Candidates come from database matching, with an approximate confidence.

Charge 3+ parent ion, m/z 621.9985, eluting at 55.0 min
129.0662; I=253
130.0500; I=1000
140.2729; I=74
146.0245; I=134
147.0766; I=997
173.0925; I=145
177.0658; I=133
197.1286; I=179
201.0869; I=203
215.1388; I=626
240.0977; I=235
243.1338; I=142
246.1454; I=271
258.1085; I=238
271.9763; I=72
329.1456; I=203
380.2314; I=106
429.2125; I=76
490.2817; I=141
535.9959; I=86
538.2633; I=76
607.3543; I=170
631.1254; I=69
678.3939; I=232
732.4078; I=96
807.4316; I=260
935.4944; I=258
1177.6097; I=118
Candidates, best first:
1. ELPGPKQVAEQLAEQVQ, fairly high
PTMs: none | Precursor error: -0.1 ppm
Ions assigned: y1 +Q = 147.0766, y2 +V = 246.1454, b2 +EL = 243.1338, b11 = 1177.6097, y1-H2O = 129.0662, y1-NH3 = 130.0500, b7-H2O = 732.4078, a2 = 215.1388, internal AE-CO = 173.0925, internal AE = 201.0869, internal EQ-H2O = 240.0977, internal EQ = 258.1085, internal AEQ = 329.1456, internal PGPK = 380.2314, internal PGPKQV = 607.3543

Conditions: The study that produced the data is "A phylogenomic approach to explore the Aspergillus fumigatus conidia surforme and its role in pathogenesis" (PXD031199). Sample conditions: material: conidial surface peptides (trypsin shaving); medium: potato dextrose agar. The peptides result from digestion with trypsin. Measurements were performed with Q Exactive HF as the instrument.